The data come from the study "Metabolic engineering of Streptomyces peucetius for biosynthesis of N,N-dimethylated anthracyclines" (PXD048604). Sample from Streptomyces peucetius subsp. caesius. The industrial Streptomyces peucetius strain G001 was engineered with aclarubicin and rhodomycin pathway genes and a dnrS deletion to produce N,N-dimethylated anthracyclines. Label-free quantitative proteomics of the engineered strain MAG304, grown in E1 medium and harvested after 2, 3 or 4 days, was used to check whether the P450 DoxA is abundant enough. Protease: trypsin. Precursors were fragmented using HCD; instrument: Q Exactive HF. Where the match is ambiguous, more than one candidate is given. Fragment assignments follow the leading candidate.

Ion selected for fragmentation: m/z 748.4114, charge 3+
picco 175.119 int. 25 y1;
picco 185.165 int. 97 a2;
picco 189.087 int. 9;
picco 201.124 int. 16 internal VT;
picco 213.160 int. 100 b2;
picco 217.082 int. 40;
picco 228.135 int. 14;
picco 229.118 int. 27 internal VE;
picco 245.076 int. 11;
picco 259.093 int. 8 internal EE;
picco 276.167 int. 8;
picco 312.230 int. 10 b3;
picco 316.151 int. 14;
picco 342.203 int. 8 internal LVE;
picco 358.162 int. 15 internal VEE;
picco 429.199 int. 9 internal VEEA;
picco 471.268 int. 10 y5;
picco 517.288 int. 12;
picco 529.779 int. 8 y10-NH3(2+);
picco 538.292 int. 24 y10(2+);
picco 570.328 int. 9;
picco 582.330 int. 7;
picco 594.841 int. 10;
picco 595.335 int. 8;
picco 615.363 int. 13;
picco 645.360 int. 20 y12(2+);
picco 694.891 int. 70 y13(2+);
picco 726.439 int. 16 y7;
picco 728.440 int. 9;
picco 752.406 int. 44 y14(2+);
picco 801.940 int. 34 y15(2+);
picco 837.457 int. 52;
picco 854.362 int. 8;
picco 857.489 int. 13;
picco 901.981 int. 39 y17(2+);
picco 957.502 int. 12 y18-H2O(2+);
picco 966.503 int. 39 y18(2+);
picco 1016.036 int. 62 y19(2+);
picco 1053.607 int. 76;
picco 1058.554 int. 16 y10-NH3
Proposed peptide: VLVEEAVDVTLPHDRVPAGAR (prob. 99%)
Theoretical neutral mass: 2242.2070 Da
Error: +2.4 ppm
Cleavages seen: 11 of 20
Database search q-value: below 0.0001
Protein: Phenylalanine--tRNA ligase alpha subunit (pheS, A0ABY6I2P5)
Order taken from the database: V1-L2, E5-A6, T10-L11, P12-D14, R15-V16, P17-A20
Apparently also in the isolation window: SEVQPVEIAGALQR [z=2] - 217.082 -> b2, 316.151 -> b3, 728.440 -> y7, 857.489 -> y8, 1053.607 -> y10